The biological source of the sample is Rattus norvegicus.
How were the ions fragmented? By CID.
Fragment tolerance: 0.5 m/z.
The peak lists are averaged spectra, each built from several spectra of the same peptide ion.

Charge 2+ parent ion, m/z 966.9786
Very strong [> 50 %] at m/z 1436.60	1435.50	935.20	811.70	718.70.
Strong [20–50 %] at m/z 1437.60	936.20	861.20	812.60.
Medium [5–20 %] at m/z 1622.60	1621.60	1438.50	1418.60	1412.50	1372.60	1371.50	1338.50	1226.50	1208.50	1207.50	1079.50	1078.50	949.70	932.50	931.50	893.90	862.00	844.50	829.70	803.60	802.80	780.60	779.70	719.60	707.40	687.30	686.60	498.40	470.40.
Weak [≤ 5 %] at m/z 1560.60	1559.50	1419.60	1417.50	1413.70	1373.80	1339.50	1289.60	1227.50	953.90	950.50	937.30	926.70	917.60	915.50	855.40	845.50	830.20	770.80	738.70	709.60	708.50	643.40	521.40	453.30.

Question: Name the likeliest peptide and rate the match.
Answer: VLVWPMEFSHWM[Oxidation]NIK [near certain, 99%]

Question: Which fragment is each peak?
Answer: a4 (470.40); b4 (498.40); y4 (521.40); y5 (707.40); y11++ (718.70); y12++ (811.70); y6 (844.50); y6 isotope (845.50); b7 (855.40); y13++ (861.20); y14++ (917.60); y7 (931.50); y7 isotope (932.50); y8 (1078.50); y8 isotope (1079.50); y9 (1207.50); y9 isotope (1208.50); b10 (1226.50); b10 isotope (1227.50); y11-NH3 (1418.60); y11-NH3 isotope (1419.60); y11 (1435.50); y11 isotope (1436.60)

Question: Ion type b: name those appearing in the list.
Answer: b4, b7 and b10.

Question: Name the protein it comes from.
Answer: UDP-glucuronosyltransferase 2B17 (Ugt2b17, P08542), residues 26 to 40; the same sequence is also encoded elsewhere (other genes: 1).

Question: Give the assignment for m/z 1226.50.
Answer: The ion b10 accounts for m/z 1226.50: the first 10 residues (VLVWPMEFSH), charge 1+.

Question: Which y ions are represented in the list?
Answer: y4, y5, y6, y7, y8, y9, y11, y12, y13 and y14.